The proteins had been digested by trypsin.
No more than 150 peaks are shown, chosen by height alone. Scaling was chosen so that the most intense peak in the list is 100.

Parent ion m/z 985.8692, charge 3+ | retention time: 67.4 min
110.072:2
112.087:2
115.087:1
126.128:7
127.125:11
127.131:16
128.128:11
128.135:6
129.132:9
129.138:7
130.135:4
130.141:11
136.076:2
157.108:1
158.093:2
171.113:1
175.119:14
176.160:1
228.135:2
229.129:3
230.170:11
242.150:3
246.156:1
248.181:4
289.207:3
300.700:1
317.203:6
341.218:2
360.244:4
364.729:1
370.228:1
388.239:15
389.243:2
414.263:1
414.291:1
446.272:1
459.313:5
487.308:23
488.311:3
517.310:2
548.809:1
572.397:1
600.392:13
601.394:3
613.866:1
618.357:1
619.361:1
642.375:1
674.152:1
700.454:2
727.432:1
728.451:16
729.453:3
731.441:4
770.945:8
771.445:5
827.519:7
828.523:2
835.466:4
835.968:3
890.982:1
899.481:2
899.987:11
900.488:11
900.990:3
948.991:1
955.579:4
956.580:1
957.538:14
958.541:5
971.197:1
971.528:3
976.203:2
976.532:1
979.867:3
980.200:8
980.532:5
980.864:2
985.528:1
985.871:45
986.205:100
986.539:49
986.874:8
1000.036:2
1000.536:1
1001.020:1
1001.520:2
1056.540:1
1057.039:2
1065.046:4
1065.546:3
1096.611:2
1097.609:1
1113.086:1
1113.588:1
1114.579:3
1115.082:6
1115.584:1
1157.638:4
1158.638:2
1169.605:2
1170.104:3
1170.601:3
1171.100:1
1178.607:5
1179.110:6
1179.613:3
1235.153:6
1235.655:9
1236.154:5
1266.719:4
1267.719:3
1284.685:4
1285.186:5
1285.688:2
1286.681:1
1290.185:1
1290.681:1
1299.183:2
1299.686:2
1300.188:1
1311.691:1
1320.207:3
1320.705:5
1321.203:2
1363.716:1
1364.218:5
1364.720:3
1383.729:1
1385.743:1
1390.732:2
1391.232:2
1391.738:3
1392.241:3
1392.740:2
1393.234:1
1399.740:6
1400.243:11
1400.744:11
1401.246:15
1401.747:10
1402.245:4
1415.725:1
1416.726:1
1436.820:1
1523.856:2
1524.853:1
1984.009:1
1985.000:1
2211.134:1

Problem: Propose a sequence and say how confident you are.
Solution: (+229.16)-SAVIQVQSDEESGLGLRPELTASIAR (0.99)

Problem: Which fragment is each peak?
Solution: 112.087 [imm(R-NH3)], 126.128 [tag reporter], 127.125 [tag reporter], 127.131 [tag reporter], 128.128 [tag reporter], 128.135 [tag reporter], 129.132 [tag reporter], 129.138 [tag reporter], 130.135 [tag reporter], 130.141 [tag reporter], 157.108 [y1-H2O+], 158.093 [y1-NH3+], 171.113 [int AV], 175.119 [y1+], 228.135 [int QV], 229.129 [y2-NH3+], 230.170 [cleaved tag], 242.150 [int IQ], 246.156 [y2+], 289.207 [a1+], 317.203 [b1+], 341.218 [int VIQ], 360.244 [a2+], 370.228 [b2-H2O+], 388.239 [b2+], 389.243 [b2+ isotope], 446.272 [y4+], 459.313 [a3+], 487.308 [b3+], 488.311 [b3+ isotope], 517.310 [y5+], 548.809 [y10-NH3++], 572.397 [a4+], 600.392 [b4+], 601.394 [b4+ isotope], 613.866 [y11++], 618.357 [y6+], 619.361 [y6+ isotope], 642.375 [y12++], 700.454 [a5+], 727.432 [y14++], 728.451 [b5+], 729.453 [b5+ isotope], 731.441 [y7+], 770.945 [y15++], 771.445 [y15++ isotope], 827.519 [b6+], 828.523 [b6+ isotope], 835.466 [y16++], 835.968 [y16++ isotope], 890.982 [y17-H2O++], 899.987 [y17++], 900.488 [y17++ isotope], 900.990 [y17++ 2nd isotope], 948.991 [y18-NH3++], 955.579 [b7+], 956.580 [b7+ isotope], 957.538 [y9+], 958.541 [y9+ isotope], 979.867 [prec-H2O+++], 980.200 [prec-NH3+++], 980.532 [prec-NH3+++ isotope], 980.864 [prec-NH3+++ 2nd isotope], 985.871 [prec+++], 986.205 [prec+++ isotope], 986.539 [prec+++ 2nd isotope], 986.874 [prec+++ 3rd isotope], 1000.036 [b17++], 1000.536 [b17++ isotope], 1001.020 [y19++], 1001.520 [y19++ isotope], 1056.540 [y20-NH3++], 1057.039 [y20-NH3++ isotope], 1065.046 [y20++], 1065.546 [y20++ isotope], 1096.611 [y10-NH3+], 1097.609 [y10-NH3+ isotope], 1113.086 [b19++], 1113.588 [b19++ isotope], 1114.579 [y21++], 1115.082 [y21++ isotope], 1115.584 [y21++ 2nd isotope], 1157.638 [b9+], 1158.638 [b9+ isotope], 1178.607 [y22++], 1179.110 [y22++ isotope], 1179.613 [y22++ 2nd isotope], 1235.153 [y23++], 1235.655 [y23++ isotope], 1236.154 [y23++ 2nd isotope], 1266.719 [y12-NH3+], 1267.719 [y12-NH3+ isotope], 1284.685 [y24++], 1285.186 [y24++ isotope], 1285.688 [y24++ 2nd isotope], 1290.185 [b23-H2O++], 1290.681 [b23-H2O++ isotope], 1299.183 [b23++], 1299.686 [b23++ isotope], 1300.188 [b23++ 2nd isotope], 1311.691 [y25-NH3++], 1320.207 [y25++], 1320.705 [y25++ isotope], 1321.203 [y25++ 2nd isotope], 1415.725 [b11+], 1416.726 [b11+ isotope], 1436.820 [y14-NH3+], 1523.856 [y15-NH3+], 1524.853 [y15-NH3+ isotope], 1984.009 [y19-NH3+], 1985.000 [y19-NH3+ isotope], 2211.134 [y21-NH3+]

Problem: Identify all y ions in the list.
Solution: y1, y2, y4, y5, y6, y7, y9, y11, y12, y14, y15, y16, y17, y19, y20, y21, y22, y23, y24 and y25.

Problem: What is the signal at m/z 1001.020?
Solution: m/z 1001.020 is identified as y19++, representing the last 19 residues (SDEESGLGLRPELTASIAR), charge 2+.

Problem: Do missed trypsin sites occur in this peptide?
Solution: No missed sites.